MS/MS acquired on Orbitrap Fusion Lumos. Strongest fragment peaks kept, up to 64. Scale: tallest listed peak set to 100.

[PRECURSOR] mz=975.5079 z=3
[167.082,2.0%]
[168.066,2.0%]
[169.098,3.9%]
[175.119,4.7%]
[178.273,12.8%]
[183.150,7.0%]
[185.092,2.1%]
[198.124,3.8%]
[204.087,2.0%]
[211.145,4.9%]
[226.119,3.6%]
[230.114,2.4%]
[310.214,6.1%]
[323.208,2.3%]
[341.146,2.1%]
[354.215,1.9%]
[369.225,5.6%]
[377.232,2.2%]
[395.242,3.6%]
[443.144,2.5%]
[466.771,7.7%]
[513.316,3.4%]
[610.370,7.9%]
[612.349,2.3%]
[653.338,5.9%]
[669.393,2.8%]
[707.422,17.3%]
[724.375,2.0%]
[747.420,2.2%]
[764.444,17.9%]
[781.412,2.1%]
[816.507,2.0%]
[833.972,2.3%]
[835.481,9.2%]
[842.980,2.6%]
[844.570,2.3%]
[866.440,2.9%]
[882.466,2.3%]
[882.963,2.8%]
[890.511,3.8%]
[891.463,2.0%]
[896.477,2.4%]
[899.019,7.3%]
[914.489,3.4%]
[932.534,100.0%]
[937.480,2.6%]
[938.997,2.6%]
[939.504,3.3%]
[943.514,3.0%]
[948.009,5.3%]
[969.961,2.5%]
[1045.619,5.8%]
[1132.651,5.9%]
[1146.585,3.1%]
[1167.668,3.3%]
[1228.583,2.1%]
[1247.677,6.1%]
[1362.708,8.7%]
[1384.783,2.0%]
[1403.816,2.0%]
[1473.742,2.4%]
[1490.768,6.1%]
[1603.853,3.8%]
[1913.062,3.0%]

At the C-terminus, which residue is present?
Arginine, symbol R.

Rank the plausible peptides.
KS[Phospho]KS[Phospho]PPKVPIVIQDDSLPAGPPPQIR, probability 0.99

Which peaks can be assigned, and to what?
169.098 is PA internal, 175.119 is y1, 183.150 is PI-CO internal, 198.124 is b2-H3PO4, 204.087 is b3-NH3++, 211.145 is PI internal, 226.119 is PQ internal, 310.214 is VPI internal, 323.208 is PPK internal, 354.215 is y6++, 466.771 is y9++, 513.316 is y4, 610.370 is y5, 612.349 is b11-H3PO4++, 707.422 is y6, 747.420 is y7-NH3, 764.444 is y7, 835.481 is y8, 891.463 is b16-H3PO4++, 914.489 is b8-H3PO4, 932.534 is y9, 948.009 is b17-H3PO4++, 1045.619 is y10, 1132.651 is y11, 1167.668 is y22++, 1247.677 is y12, 1362.708 is y13, 1473.742 is y14-NH3, 1490.768 is y14, 1603.853 is y15, 1913.062 is y18

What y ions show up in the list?
y1, y4, y5, y6, y7, y8, y9, y10, y11, y12, y13, y14, y15, y18 and y22.

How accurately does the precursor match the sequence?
+1.5 ppm, based on a calculated m/z of 975.5064.

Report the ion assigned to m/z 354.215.
m/z 354.215: y6++, the last 6 residues (PPPQIR), charge 2+.

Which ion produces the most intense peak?
The signal at m/z 932.534 is annotated y9: the last 9 residues (PAGPPPQIR), charge 1+.